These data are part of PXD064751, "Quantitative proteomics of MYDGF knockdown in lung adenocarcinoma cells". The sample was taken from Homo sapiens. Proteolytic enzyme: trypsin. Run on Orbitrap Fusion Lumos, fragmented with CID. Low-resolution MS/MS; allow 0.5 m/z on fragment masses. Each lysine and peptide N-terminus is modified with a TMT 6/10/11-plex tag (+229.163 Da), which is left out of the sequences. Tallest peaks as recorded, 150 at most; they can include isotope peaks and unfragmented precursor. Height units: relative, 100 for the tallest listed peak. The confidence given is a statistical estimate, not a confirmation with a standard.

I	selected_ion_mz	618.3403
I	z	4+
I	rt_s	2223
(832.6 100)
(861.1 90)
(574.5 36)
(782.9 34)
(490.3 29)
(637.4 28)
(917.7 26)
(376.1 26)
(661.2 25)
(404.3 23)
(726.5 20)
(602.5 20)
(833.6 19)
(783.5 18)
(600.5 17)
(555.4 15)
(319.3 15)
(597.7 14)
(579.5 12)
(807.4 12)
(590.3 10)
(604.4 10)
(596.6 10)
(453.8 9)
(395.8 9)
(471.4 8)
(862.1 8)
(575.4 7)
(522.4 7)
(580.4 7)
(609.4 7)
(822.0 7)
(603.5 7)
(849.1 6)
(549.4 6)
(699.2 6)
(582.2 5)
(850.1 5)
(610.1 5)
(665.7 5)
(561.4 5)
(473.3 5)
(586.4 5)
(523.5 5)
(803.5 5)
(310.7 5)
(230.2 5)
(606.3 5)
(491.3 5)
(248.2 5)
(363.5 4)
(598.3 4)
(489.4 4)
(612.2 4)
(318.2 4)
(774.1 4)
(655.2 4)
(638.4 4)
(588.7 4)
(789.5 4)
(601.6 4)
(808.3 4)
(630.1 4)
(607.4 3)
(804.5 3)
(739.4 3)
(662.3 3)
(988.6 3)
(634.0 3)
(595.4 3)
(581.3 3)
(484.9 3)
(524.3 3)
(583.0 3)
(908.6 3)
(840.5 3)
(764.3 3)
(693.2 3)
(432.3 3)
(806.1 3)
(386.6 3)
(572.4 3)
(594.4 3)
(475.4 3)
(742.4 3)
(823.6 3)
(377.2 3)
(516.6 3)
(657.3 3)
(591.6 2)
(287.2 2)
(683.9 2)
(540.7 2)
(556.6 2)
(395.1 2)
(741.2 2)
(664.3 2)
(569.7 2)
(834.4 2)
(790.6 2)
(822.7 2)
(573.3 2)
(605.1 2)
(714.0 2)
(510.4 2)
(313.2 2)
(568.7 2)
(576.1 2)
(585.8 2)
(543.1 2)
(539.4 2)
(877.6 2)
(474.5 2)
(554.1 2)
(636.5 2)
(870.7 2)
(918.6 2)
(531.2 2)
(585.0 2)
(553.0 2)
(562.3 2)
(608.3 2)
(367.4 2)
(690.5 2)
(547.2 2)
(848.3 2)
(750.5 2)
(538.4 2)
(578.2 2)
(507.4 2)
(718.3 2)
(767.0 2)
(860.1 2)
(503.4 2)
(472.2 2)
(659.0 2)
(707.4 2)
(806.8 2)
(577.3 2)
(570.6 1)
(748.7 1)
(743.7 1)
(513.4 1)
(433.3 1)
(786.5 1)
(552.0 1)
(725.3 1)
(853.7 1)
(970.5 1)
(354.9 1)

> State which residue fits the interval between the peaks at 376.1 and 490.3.
The match is asparagine (N): gap 114.2, residue mass 114.0.

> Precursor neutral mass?
2469.332 Da, obtained as 4 × (m/z − 1.00728).

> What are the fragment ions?
y1 +K at 376.1; y2 +N at 490.3; y3 +M[Oxidation] at 637.4; y3(2+) at 319.3; y5 +GL at 807.4; y5(2+) at 404.3; y6(2+) +V at 453.8; b8(2+) at 597.7; b10(2+) +EE at 726.5; b11(2+) +L at 782.9; b12(2+) +V at 832.6; b13(2+) +G at 861.1; b14(2+) +L at 917.7; y8(2+) or b13(3+) at 574.5; y2+i at 491.3; y3+i at 638.4; y5+i at 808.3

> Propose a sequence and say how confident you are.
1. FRSETITEEELVGLM[Oxidation]NK, probability 0.99

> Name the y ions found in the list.
y1, y2, y3, y5 and y6.